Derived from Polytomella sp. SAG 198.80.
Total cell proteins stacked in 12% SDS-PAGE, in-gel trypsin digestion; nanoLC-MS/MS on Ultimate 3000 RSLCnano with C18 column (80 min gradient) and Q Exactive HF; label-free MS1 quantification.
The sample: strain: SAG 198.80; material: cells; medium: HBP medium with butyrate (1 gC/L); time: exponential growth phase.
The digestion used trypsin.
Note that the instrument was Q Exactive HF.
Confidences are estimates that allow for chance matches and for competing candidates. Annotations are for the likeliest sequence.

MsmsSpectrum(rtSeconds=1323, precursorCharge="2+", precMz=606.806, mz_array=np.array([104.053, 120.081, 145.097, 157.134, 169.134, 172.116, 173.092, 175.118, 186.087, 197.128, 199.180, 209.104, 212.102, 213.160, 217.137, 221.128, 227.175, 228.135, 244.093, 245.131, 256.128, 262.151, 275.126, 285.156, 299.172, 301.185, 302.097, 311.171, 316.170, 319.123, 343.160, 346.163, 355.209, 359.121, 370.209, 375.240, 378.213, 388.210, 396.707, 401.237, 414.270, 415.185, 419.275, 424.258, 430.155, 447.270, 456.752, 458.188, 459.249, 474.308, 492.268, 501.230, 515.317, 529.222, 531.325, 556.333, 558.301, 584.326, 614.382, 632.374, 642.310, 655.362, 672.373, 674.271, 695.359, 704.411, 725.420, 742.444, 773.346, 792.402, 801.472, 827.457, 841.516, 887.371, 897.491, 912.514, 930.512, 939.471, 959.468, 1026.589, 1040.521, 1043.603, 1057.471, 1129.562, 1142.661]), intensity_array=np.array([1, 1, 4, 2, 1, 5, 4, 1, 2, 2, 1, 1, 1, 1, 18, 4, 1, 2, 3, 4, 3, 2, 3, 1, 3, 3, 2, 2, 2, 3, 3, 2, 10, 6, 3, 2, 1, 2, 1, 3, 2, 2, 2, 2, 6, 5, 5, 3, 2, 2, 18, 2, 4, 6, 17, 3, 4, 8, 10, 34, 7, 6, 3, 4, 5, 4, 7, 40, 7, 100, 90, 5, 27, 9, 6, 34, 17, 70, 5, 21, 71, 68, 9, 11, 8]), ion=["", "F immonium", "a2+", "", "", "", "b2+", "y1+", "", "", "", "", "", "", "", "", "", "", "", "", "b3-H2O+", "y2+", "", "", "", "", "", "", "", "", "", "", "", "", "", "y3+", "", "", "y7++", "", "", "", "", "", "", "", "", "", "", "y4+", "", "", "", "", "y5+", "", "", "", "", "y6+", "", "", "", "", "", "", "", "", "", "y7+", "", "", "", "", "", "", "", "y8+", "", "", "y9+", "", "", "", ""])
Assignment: TATFC(+57.02)TGVLSR
Certainty: near certain
PTMs: carbamidomethylation on C5
Calculated monoisotopic mass: 1211.5969 Da
Matched intensity: 35%
Backbone bonds with an ion: 9 of 10
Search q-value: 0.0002
Source protein: RNA helicase (PPAR00522_LOCUS20516, A0A7S0VIB7)
Protein positions: 100-110
Probable second peptide in the scan: LANAVQVTLGPK (2+, m/z 605.86): b3+ 299.172, y3+ 301.185, b4+ 370.209, y4+ 414.270, y5+ 515.317, y7+ 742.444, y8+ 841.516, y10+ 1026.589